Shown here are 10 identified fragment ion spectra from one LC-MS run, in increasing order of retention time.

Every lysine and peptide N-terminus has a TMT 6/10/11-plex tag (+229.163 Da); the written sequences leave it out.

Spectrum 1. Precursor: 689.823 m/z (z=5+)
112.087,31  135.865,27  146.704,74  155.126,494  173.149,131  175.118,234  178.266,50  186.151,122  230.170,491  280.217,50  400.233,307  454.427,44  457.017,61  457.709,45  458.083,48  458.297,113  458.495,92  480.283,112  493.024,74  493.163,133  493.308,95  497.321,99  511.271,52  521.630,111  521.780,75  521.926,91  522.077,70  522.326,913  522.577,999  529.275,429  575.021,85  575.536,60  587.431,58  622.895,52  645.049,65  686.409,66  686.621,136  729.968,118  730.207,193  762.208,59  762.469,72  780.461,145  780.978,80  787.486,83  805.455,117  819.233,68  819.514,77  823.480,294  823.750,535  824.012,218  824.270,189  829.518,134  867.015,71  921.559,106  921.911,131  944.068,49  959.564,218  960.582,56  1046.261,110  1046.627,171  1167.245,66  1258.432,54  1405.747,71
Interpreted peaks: 175.118 (y1 +R), 400.233 (y3 +PQ), 529.275 (y4 +E), 829.518 (y14^3), 587.431 (b1 +K), 959.564 (b5), 480.283 (b5^2), 780.461 (b9^2), 511.271 (y4-H2O), 112.087 (imm(R-NH3)), 230.170 (tag ion)
Candidate peptides:
- KAEGDAKGDKAKVKDEPQR - 90%
Calculated mass: 3444.0641 Da | Explained intensity: 23%

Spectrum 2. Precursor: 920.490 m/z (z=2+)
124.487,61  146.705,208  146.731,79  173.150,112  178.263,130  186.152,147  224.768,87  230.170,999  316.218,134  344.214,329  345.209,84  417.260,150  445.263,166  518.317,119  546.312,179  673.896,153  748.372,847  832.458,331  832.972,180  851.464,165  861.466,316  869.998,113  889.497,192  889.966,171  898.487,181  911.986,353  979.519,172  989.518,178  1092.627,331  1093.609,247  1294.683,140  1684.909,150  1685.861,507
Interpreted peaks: 851.464 (y6), 979.519 (y7 +Q), 1092.627 (y8 +L), 1294.683 (y10 +SD), 344.214 (b1 +N), 445.263 (b2 +T), 546.312 (b3 +T), 748.372 (b5 +SD), 861.466 (b6 +L), 989.518 (b7 +Q), 673.896 (b8^2 +K), 832.458 (b11^2 +TSE), 316.218 (a1), 417.260 (a2), 518.317 (a3), 911.986 (p-NH3^2), 230.170 (tag ion)
Candidate peptides:
- NTTSDLQKTSEGT - 99%
Calculated mass: 1838.9627 Da | Explained intensity: 66%

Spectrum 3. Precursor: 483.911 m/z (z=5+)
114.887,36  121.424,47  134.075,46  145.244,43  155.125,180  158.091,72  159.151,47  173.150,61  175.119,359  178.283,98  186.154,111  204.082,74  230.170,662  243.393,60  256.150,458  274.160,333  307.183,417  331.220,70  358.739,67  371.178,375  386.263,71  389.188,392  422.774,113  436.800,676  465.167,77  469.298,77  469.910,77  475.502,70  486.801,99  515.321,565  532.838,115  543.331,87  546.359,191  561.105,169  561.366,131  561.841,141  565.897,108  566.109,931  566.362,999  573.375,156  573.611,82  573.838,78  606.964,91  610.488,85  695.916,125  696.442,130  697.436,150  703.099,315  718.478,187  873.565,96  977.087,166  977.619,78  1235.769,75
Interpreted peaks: 175.119 (y1 +R), 436.800 (y5^2), 358.739 (b2^2 +EK), 422.774 (b3^2 +Q), 486.801 (b4^2 +Q), 515.321 (b7^3 +VKD), 158.091 (y1-NH3), 331.220 (a1), 230.170 (tag ion)
Candidate peptides:
- EKQQVKDVQKLR - 90%
Calculated mass: 2414.5145 Da | Explained intensity: 26%

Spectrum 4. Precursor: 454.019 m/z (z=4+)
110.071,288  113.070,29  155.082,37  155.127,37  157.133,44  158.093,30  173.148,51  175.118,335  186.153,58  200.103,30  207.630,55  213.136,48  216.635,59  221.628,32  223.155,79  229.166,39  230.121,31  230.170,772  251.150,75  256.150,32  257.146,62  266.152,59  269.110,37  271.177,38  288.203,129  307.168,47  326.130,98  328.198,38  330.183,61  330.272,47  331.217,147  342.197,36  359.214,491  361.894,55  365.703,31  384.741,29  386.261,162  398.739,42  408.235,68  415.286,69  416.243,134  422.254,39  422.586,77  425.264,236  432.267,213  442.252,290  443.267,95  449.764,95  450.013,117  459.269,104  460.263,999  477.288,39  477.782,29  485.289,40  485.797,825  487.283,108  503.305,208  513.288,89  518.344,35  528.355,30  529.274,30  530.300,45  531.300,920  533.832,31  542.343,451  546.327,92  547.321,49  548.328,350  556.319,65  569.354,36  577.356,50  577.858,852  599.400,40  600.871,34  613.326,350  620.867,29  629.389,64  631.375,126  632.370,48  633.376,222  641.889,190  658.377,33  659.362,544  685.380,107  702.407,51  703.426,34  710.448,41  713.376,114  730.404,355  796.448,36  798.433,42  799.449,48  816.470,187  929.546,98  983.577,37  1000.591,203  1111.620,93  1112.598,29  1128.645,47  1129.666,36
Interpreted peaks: 175.118 (y1 +R), 288.203 (y2 +I), 425.264 (y3 +H), 213.136 (y3^2), 613.326 (y5 +GM), 307.168 (y5^2), 485.797 (y6^2 +K), 542.343 (y7^2 +I), 361.894 (y7^3), 577.858 (y8^2 +A), 641.889 (y9^2 +Q), 359.214 (b1 +E), 460.263 (b2 +T), 531.300 (b3 +A), 659.362 (b4 +Q), 730.404 (b5 +A), 600.871 (b7^2 +IK), 629.389 (b8^2 +G), 158.093 (y1-NH3), 271.177 (y2-NH3), 408.235 (y3-NH3), 477.288 (y6-NH3^2), 533.832 (y7-NH3^2), 633.376 (y9-NH3^2), 442.252 (b2-H2O), 513.288 (b3-H2O), 713.376 (b5-NH3), 620.867 (b8-NH3^2), 331.217 (a1), 432.267 (a2), 503.305 (a3), 449.764 (p-NH3^4), 200.103 (AQ internal), 223.155 (HI-CO internal), 251.150 (HI internal), 269.110 (MH internal), 326.130 (GMH internal), 415.286 (KG internal), 546.327 (KGM internal), 110.071 (imm(H)), 230.170 (tag ion), 450.013 (p-NH3^4+i)
Candidate peptides:
- ETAQAIKGMHIR - 99%
Calculated mass: 1812.0446 Da | Explained intensity: 73%

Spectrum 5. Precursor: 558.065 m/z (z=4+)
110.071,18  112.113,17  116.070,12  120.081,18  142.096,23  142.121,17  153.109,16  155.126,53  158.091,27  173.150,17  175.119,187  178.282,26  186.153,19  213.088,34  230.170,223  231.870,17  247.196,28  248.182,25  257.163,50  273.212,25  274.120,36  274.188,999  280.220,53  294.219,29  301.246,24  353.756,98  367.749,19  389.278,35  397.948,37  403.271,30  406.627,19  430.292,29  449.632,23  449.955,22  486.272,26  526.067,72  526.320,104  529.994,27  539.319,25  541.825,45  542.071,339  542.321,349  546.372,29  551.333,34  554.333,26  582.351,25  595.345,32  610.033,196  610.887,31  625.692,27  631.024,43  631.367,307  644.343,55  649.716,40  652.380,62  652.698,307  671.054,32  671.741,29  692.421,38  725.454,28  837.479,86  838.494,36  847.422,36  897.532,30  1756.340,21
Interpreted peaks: 175.119 (y1 +R), 274.188 (y2 +V), 486.272 (y4 +PD), 644.343 (y6 +GT), 294.219 (b1^2 +K), 367.749 (b2^2 +F), 403.271 (b3^2 +A), 652.698 (b11^3), 158.091 (y1-NH3), 257.163 (y2-NH3), 120.081 (imm(F)), 230.170 (tag ion)
Candidate peptides:
- KFAM(ox)KEM(ox)GTPDVR - 99%
Calculated mass: 2228.2266 Da | Explained intensity: 41%

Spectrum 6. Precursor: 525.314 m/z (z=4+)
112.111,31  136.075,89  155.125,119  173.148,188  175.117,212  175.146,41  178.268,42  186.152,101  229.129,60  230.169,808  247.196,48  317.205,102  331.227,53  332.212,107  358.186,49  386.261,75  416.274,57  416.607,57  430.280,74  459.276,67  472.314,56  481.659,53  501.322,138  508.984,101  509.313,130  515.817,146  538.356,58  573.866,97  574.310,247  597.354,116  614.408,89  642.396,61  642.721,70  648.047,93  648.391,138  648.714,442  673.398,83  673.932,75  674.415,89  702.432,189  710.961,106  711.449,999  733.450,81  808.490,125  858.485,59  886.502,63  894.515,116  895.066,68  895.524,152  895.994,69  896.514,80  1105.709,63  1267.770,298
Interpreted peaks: 175.117 (y1 +R), 332.212 (y3^2 +MK), 508.984 (y8^3), 459.276 (b2 +TQ), 574.310 (b3 +D), 515.817 (b5^2 +VK), 597.354 (b6^2 +Y), 136.075 (imm(Y)), 230.169 (tag ion)
Candidate peptides:
- TQDVKYIEMKR - 98%
Calculated mass: 2097.2225 Da | Explained intensity: 27%

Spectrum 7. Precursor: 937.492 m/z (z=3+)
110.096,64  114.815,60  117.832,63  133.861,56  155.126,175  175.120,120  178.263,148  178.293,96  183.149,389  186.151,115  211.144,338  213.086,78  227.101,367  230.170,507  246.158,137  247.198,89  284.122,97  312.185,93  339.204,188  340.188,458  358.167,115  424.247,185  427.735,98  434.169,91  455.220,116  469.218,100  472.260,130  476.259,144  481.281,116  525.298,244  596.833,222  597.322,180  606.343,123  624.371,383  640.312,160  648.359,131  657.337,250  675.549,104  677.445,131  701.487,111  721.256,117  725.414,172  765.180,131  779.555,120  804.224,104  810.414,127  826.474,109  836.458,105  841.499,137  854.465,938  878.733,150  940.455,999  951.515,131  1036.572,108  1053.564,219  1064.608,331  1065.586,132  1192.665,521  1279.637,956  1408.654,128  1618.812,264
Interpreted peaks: 175.120 (y1 +R), 246.158 (y2 +A), 472.260 (y4 +PE), 657.337 (y6 +GQ), 940.455 (y9 +PGE), 1279.637 (y12 +PEL), 640.312 (y12^2), 1408.654 (y13 +E), 1618.812 (y15 +PL), 424.247 (b2 +GH), 525.298 (b3 +T), 624.371 (b4 +V), 725.414 (b5 +T), 854.465 (b6 +E), 427.735 (b6^2), 951.515 (b7 +P), 476.259 (b7^2), 1064.608 (b8 +I), 1192.665 (b9 +Q), 596.833 (b9^2), 358.167 (y3-NH3), 455.220 (y4-NH3), 836.458 (b6-H2O), 826.474 (a6), 183.149 (PI-CO internal), 211.144 (PI internal), 339.204 (PIQ internal), 340.188 (EPI internal), 230.170 (tag ion)
Candidate peptides:
- GHTVTEPIQPLEPELPGEGQPEAR - 99%
Calculated mass: 2809.4449 Da | Explained intensity: 69%

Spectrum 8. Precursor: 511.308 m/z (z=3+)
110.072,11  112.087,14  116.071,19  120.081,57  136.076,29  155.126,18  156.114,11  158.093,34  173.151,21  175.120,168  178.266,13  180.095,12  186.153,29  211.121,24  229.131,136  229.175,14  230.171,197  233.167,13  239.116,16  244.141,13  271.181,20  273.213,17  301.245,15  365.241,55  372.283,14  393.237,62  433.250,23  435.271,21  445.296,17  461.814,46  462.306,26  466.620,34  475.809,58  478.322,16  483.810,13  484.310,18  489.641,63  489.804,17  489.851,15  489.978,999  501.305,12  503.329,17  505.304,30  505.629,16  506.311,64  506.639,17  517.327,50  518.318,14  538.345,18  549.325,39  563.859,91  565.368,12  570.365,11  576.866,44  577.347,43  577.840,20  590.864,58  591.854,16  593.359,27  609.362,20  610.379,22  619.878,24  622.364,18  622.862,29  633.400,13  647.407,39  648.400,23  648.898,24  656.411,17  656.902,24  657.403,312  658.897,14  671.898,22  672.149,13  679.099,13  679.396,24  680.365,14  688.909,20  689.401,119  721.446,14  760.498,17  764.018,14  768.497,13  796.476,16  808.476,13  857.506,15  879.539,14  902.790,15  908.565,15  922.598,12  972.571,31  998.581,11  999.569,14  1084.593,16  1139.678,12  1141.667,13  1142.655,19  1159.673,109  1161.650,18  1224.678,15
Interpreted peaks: 175.120 (y1 +R), 435.271 (y3 +FL), 1139.678 (y7), 393.237 (b1 +Y), 506.311 (b2 +I), 593.359 (b3 +S), 475.809 (b4^2 +K), 549.325 (b5^2 +M(ox)), 622.862 (b6^2 +F), 679.396 (b7^2 +L), 158.093 (y1-NH3), 271.181 (y2-NH3), 365.241 (a1), 478.322 (a2), 489.978 (p-CH4SO^3), 505.304 (p-H2O^3), 505.629 (p-NH3^3), 112.087 (imm(R-NH3)), 120.081 (imm(F)), 136.076 (imm(Y)), 230.171 (tag ion)
Candidate peptides:
- YISKM(ox)FLR - 99%
Calculated mass: 1530.8998 Da | Explained intensity: 47%

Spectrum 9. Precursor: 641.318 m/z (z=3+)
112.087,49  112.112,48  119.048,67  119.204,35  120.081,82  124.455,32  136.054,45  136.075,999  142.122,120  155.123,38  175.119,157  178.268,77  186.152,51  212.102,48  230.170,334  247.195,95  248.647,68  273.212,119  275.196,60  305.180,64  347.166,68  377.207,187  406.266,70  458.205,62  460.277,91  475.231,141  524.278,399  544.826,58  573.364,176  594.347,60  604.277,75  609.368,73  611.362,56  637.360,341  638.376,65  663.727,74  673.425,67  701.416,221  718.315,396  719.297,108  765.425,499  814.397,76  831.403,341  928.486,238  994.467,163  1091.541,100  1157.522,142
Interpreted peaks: 175.119 (y1 +R), 347.166 (y3 +GD), 475.231 (y4 +Q), 604.277 (y5 +E), 718.315 (y6 +N), 831.403 (y7 +L), 994.467 (y8 +Y), 1157.522 (y9 +Y), 377.207 (b1 +M(ox)), 524.278 (b2 +F), 637.360 (b3 +L), 765.425 (b4 +Q), 928.486 (b5 +Y), 1091.541 (b6 +Y), 458.205 (y4-NH3), 460.277 (b2-CH4SO), 573.364 (b3-CH4SO), 609.368 (a3), 112.087 (imm(R-NH3)), 120.081 (imm(F)), 136.075 (imm(Y)), 230.170 (tag ion)
Candidate peptides:
- M(ox)FLQYYLNEQGDR - 99%
Calculated mass: 1920.9243 Da | Explained intensity: 74%

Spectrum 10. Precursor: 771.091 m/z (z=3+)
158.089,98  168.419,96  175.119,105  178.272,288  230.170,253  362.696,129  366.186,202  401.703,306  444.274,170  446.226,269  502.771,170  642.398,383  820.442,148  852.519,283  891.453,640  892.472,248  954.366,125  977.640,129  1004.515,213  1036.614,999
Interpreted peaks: 175.119 (y1 +R), 642.398 (y6), 852.519 (y8 +PL), 1036.614 (y10 +PS), 444.274 (b2 +DV), 891.453 (b7), 1004.515 (b8 +L), 230.170 (tag ion)
Candidate peptides:
- DVM(ox)ASAALAAEPSPLPGSLIR - 90%
Calculated mass: 2310.2456 Da | Explained intensity: 58%

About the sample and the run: Species in the dataset: Homo sapiens and Rattus norvegicus. Digestion of the proteins employed Arg-C. Fragment spectra were generated by HCD and measured on Orbitrap Fusion Lumos.